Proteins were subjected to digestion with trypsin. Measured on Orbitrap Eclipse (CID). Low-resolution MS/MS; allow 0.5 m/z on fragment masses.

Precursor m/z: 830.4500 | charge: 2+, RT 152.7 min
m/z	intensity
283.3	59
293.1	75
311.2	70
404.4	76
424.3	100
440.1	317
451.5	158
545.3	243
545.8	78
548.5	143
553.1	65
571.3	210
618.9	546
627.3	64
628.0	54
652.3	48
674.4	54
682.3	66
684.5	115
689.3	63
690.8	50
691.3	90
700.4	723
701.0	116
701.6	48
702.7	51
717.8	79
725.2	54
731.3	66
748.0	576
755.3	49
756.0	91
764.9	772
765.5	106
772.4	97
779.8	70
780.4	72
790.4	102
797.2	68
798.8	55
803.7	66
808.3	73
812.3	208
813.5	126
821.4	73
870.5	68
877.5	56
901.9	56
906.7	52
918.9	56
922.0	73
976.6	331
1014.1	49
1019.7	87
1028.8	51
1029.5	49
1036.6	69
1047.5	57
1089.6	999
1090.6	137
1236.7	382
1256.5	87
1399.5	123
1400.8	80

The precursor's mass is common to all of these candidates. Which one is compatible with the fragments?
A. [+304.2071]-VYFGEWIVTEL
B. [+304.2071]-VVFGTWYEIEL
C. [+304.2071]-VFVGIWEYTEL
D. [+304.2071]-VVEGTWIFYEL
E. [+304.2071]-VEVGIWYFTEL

Chosen: D ([+304.2071]-VVEGTWIFYEL). b and y ion matches: 3 for A, 4 for B, 3 for C, 13 for D and 5 for E.

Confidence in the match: 99%
Peak identities: y3+ at 424.3, y4+ at 571.3, y5+ at 684.5, y6+ at 870.5, y10+ at 1256.5, b1+ at 404.4, b4+ at 689.3, b5+ at 790.4, b6+ at 976.6, b7+ at 1089.6, b8+ at 1236.7, b9+ at 1399.5, b5-H2O+ at 772.4, prec-H2O++ at 821.4, b7+ iso1 at 1090.6